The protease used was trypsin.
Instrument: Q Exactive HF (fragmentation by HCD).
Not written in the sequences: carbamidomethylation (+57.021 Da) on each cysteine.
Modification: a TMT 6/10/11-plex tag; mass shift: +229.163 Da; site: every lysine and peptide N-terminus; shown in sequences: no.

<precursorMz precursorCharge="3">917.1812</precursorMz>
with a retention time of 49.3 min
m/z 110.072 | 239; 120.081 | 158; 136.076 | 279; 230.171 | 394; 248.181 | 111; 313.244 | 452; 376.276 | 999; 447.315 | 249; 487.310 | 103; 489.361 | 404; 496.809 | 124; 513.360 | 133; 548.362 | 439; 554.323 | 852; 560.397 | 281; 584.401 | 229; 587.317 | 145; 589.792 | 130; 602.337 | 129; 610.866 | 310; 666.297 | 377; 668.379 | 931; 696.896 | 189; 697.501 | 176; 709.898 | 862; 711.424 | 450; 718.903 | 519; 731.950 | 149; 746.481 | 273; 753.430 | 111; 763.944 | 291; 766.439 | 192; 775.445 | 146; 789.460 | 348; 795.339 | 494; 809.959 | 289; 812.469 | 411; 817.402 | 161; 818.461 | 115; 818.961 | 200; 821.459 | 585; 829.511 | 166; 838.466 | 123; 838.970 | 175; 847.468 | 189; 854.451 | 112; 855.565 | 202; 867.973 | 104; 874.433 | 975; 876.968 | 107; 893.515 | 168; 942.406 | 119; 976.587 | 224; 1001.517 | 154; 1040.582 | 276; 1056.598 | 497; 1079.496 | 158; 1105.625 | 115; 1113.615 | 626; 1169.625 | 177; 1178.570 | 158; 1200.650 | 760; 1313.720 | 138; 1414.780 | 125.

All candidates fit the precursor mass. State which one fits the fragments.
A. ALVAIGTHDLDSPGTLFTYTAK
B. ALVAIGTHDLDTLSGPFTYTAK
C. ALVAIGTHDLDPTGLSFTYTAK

ALVAIGTHDLDTLSGPFTYTAK, listed as B.

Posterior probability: 0.99
Fragment matches: 376.276 [y1], 447.315 [y2], 548.362 [y3], 711.424 [y4], 812.469 [y5], 1056.598 [y7], 1113.615 [y8], 1200.650 [y9], 1414.780 [y11], 513.360 [b3], 584.401 [b4], 496.809 [b8^2], 554.323 [b9^2], 610.866 [b10^2], 668.379 [b11^2], 718.903 [b12^2], 775.445 [b13^2], 818.961 [b14^2], 847.468 [b15^2], 709.898 [b12-18^2], 766.439 [b13-18^2], 809.959 [b14-18^2], 838.466 [b15-18^2], 110.072 [imm H], 120.081 [imm F], 136.076 [imm Y], 230.171 [intact tag], 838.970 [b15-18^2 iso1]